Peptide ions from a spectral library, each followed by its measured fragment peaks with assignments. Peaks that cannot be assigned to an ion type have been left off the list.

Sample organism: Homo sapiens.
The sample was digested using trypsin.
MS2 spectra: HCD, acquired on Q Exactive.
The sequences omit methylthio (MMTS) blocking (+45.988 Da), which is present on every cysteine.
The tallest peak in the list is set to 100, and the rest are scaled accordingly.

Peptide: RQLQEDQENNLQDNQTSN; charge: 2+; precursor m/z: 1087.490
> 189.087 <12> int(TS)
> 220.092 <15> y2
> 230.114 <12> int(QT)
> 243.109 <30> int(NQ)
> 244.092 <10> int(DQ)
> 285.166 <30> b2
> 303.130 <10> y3-H2O
> 321.140 <25> y3
> 344.156 <11> int(NQT)
> 358.135 <31> int(ENN)
> 370.254 <13> a3
> 398.250 <37> b3
> 431.188 <23> y4-H2O
> 449.197 <16> y4
> 459.183 <23> int(DNQT)
> 486.195 <17> int(QENN)
> 526.309 <48> b4
> 545.231 <9> y5-H2O
> 546.216 <11> y5-NH3
> 563.242 <13> y5
> 628.282 <13> b10 2+
> 655.352 <45> b5
> 678.275 <9> y6
> 684.828 <20> b11 2+
> 770.379 <85> b6
> 806.328 <19> y7
> 898.435 <42> b7
> 918.910 <18> b15-NH3 2+
> 927.418 <15> b15 2+
> 969.433 <13> b16-NH3 2+
> 999.480 <10> a8
> 1027.480 <62> b8
> 1141.524 <50> b9
> 1238.538 <12> b10-NH3
> 1255.564 <61> b10
> 1340.654 <41> a11
> 1351.625 <16> b11-NH3
> 1368.649 <100> b11
> 1468.717 <13> a12
> 1479.685 <18> b12-NH3
> 1496.709 <88> b12
> 1594.704 <12> b13-NH3
> 1611.736 <50> b13
> 1708.763 <10> b14-NH3
> 1725.770 <28> b14
> 1853.819 <13> b15
ID confidence: very strong, 99%